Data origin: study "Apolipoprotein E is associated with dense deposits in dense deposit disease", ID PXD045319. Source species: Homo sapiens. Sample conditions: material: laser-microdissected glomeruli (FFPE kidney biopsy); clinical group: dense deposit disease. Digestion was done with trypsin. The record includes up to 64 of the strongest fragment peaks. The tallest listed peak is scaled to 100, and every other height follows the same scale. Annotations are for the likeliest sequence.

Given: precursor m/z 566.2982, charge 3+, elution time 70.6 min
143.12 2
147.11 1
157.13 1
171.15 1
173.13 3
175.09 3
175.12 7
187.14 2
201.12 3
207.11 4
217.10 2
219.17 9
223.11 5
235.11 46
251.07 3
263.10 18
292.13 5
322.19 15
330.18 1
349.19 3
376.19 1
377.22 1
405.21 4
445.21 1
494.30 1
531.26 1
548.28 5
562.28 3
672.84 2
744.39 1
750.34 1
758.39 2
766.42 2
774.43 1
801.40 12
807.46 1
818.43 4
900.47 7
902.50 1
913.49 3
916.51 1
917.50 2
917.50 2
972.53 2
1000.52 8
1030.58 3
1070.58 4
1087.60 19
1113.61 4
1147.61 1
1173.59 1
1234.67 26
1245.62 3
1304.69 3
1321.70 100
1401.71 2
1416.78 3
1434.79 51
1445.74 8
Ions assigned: y12 at 1321.70 | y13 at 1434.79 | a2 at 235.11 | y11 at 1234.67 | y10 at 1087.60 | b2 at 263.10 | y2 at 322.19 | y7-NH3 at 801.40 | y8-NH3 at 900.47 | y1 at 175.12 | int SFG at 292.13 | y4 at 548.28 | y7 at 818.43 | int ISFG at 405.21 | y10-NH3 at 1070.58 | int IS-CO at 173.13 | int IS at 201.12 | y13-H2O at 1416.78 | y9 at 1030.58 | y8 at 917.50 | b4-H2O at 445.21 | b3 at 376.19 | y4-NH3 at 531.26 | y6-NH3 at 744.39
Possible peptides:
1. DFISFGLVGGRPEFR | 0.99
Modifications: none; Monoisotopic mass: 1695.8733 Da; Mass error: -0.3 ppm; Matched intensity: 79%; Taxon: Homo sapiens; Neutral mass: 1695.873 Da; Specificity: one end was not made by the enzyme; Order taken from the database: D1-F2, G9-R11, P12-E13